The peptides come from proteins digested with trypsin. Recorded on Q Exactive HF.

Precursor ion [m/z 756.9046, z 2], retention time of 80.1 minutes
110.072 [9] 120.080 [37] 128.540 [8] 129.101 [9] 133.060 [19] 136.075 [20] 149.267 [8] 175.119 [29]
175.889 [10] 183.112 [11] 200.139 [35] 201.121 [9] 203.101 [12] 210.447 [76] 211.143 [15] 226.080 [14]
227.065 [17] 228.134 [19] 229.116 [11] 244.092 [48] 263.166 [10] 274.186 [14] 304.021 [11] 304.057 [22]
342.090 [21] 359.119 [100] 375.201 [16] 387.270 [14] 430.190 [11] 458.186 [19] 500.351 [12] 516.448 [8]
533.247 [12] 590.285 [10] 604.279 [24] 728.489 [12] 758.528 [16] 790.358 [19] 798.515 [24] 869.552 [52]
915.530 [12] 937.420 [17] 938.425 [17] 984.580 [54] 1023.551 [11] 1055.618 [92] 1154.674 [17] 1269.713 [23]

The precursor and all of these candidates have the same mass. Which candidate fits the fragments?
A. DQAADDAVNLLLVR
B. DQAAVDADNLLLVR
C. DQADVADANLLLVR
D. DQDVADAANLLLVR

Option: D; peptide: DQDVADAANLLLVR. Count the b and y ions that match: 6 for A, 6 for B, 8 for C and 12 for D.

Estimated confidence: confident, 99%
Labelled peaks: y_1 at 175.119, y_2 at 274.186, y_3 at 387.270, y_4 at 500.351, y_7 at 798.515, y_8 at 869.552, y_9 at 984.580, y_10 at 1055.618, y_12 at 1269.713, b_2 at 244.092, b_3 at 359.119, b_4 at 458.186, b_2-H2O at 226.080, b_2-NH3 at 227.065, b_3-NH3 at 342.090, a_4 at 430.190, NL-CO internal at 200.139, NL internal at 228.134